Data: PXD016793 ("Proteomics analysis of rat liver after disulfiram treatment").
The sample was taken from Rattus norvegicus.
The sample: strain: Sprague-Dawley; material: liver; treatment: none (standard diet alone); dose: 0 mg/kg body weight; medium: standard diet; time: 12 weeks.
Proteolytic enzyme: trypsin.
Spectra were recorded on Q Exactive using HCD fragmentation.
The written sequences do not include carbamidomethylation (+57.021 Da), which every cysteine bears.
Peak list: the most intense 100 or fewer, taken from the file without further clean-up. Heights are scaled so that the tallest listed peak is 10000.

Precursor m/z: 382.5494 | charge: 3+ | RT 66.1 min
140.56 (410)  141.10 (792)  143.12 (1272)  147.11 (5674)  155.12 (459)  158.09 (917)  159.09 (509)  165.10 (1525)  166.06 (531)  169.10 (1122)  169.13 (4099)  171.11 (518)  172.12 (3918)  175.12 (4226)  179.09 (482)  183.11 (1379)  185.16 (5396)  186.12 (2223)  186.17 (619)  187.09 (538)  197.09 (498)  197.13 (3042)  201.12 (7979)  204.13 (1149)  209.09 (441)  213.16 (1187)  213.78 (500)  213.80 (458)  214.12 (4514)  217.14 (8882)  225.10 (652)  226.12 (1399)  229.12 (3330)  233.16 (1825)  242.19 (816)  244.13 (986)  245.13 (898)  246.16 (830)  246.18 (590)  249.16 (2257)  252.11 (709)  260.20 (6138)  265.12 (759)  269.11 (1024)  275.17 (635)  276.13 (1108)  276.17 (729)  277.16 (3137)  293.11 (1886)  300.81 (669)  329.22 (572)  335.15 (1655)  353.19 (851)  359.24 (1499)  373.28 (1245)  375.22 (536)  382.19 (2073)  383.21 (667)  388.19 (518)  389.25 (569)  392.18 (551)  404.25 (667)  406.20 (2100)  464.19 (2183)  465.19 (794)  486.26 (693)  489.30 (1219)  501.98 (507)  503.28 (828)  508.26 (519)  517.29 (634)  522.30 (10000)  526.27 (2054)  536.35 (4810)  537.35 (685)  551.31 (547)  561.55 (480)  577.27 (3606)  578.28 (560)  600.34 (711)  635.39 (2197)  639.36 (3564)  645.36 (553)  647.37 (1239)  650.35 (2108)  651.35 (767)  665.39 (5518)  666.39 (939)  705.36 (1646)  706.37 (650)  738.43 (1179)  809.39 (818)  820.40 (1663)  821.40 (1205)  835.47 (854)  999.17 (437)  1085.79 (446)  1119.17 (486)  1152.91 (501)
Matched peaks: 175.12 = y1 +R | 335.15 = y2 +C | 464.19 = y3 +E | 577.27 = y4 +L | 705.36 = y5 +K | 353.19 = y5^2+ | 820.40 = y6 +D | 213.16 = b2 +IV | 486.26 = b8^2+ | 158.09 = y1-17 | 508.26 = y8-17^2+ | 185.16 = a2 | 186.17 = a2 13C | 465.19 = y3 13C | 578.28 = y4 13C | 706.37 = y5 13C | 821.40 = y6 13C
Likeliest peptide: IVLDKLECR [0.99]
Modified residues: only the fixed ones
Molecular formula: C49H88N14O15S
Monoisotopic mass: 1144.6274 Da
Matched intensity: 17%
Backbone bonds with an ion: 7 of 8
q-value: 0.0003
Species: Rattus norvegicus
Order not fixed by the main ion series: I1-V2
Probably co-isolated: VNVPVIGGHAGK (3+), giving 147.11 = y1 | 204.13 = y2 | 214.12 = b2 | 275.17 = y3 | 526.27 = y6 | 639.36 = y7 | 738.43 = y8 | 835.47 = y9